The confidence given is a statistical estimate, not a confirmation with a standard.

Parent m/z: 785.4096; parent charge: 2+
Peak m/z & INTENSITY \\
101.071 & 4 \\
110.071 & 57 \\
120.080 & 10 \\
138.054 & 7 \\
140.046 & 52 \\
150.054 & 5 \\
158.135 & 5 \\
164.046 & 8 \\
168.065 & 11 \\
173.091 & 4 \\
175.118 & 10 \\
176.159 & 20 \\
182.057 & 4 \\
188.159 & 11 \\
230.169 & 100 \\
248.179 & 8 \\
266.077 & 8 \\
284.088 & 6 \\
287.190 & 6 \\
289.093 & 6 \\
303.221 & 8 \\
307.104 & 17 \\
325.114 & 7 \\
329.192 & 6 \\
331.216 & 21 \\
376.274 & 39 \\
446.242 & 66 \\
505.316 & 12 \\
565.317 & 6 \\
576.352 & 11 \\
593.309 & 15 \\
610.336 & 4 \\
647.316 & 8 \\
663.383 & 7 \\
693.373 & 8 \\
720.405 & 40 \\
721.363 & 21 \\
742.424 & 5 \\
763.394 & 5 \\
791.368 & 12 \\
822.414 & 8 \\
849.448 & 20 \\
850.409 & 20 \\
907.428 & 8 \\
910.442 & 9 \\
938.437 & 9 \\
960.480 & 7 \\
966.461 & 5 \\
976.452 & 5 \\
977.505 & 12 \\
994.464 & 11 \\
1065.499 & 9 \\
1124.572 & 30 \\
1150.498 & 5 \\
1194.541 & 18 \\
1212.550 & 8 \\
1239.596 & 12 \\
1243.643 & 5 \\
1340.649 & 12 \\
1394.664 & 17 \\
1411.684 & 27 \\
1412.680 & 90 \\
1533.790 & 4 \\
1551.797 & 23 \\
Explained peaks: 101.071 -> immonium Q, 120.080 -> immonium F, 230.169 -> tag ion, 303.221 -> a1, 331.216 -> b1, 376.274 -> y1, 446.242 -> b2, 505.316 -> y2, 565.317 -> a3, 576.352 -> y3, 593.309 -> b3, 663.383 -> y4, 693.373 -> a4, 720.405 -> y5, 721.363 -> b4, 822.414 -> a5, 849.448 -> y6, 850.409 -> b5, 907.428 -> b6, 960.480 -> y7-NH3, 966.461 -> a7, 976.452 -> b7-H2O, 977.505 -> y7, 994.464 -> b7, 1065.499 -> b8, 1124.572 -> y8, 1194.541 -> b9, 1239.596 -> y9
ID: [TMT6plex]-TDFQEGSAEK[TMT6plex], confident
Calculated mass: 1568.8088 Da | Precursor error: -2.6 ppm | Backbone bonds with an ion: 9 of 9 | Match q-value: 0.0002 | Neutral mass: 1568.805 Da | Order taken from the database: none

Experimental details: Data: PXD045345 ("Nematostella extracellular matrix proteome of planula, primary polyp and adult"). Sample from Nematostella vectensis. Sample conditions: material: decellularized mesoglea (extracellular matrix). Digestion protease: trypsin. Mass spectrometer: Q Exactive.